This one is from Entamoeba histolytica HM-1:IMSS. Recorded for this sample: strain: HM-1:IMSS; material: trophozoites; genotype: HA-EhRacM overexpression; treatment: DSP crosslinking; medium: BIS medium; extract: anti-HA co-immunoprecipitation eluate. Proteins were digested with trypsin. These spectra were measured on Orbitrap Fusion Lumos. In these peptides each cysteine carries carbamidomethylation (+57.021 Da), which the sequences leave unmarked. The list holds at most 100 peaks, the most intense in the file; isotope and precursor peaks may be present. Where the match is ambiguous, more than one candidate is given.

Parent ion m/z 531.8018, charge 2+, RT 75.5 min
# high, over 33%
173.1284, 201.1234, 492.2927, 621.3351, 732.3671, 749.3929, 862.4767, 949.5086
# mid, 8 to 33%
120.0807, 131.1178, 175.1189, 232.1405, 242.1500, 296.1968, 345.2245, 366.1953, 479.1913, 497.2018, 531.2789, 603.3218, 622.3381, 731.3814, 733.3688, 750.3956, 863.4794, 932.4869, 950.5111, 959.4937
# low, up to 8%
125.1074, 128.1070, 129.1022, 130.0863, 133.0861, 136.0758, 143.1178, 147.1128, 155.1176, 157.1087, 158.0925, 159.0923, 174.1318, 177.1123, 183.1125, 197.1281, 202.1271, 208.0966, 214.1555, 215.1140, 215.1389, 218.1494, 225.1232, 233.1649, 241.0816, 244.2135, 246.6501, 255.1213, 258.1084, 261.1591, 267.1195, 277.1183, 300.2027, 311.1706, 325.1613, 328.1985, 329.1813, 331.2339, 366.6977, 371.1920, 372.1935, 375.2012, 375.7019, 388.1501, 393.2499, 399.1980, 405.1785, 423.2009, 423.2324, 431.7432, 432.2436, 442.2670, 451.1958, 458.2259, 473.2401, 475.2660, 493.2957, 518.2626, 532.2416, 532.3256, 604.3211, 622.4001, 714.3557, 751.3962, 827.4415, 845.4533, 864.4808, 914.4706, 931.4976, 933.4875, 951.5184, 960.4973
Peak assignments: 175.1189 -> y1 | 232.1405 -> y2 | 345.2245 -> y3 | 492.2927 -> y4 | 246.6501 -> y4 2+ | 621.3351 -> y5 | 311.1706 -> y5 2+ | 749.3929 -> y6 | 375.2012 -> y6 2+ | 862.4767 -> y7 | 431.7432 -> y7 2+ | 949.5086 -> y8 | 201.1234 -> b2 | 442.2670 -> b4 | 157.1087 -> y1-H2O | 158.0925 -> y1-NH3 | 215.1140 -> y2-NH3 | 328.1985 -> y3-NH3 | 603.3218 -> y5-H2O | 731.3814 -> y6-H2O | 732.3671 -> y6-NH3 | 366.1953 -> y6-H2O 2+ | 845.4533 -> y7-NH3 | 423.2324 -> y7-NH3 2+ | 931.4976 -> y8-H2O | 932.4869 -> y8-NH3 | 183.1125 -> b2-H2O | 296.1968 -> b3-H2O | 173.1284 -> a2 | 214.1555 -> internal-LQ-CO | 233.1649 -> internal-FL-CO | 242.1500 -> internal-LQ | 258.1084 -> internal-QE | 261.1591 -> internal-FL | 277.1183 -> internal-EF | 329.1813 -> internal-SLQ | 371.1920 -> internal-LQE | 405.1785 -> internal-QEF | 458.2259 -> internal-SLQE | 518.2626 -> internal-LQEF | 120.0807 -> imm F | 174.1318 -> a2 isotope | 202.1271 -> b2 isotope | 366.6977 -> y6-H2O 2+ isotope | 372.1935 -> internal-LQE isotope | 375.7019 -> y6 2+ isotope | 432.2436 -> y7 2+ isotope | 493.2957 -> y4 isotope | 604.3211 -> y5-H2O isotope | 622.3381 -> y5 isotope | 733.3688 -> y6-NH3 isotope | 750.3956 -> y6 isotope | 751.3962 -> y6 2nd isotope | 863.4794 -> y7 isotope | 864.4808 -> y7 2nd isotope | 933.4875 -> y8-NH3 isotope | 950.5111 -> y8 isotope | 951.5184 -> y8 2nd isotope
Candidates, best first:
1. LSLQEFLGR (0.99)
Modified residues: none
Chemical formula: C48H79N13O14
Calculated mass: 1061.5869 Da
Precursor error: +2.0 ppm
Matched intensity: 85%
Backbone bonds with an ion: 8 of 8
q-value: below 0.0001
Species: Entamoeba histolytica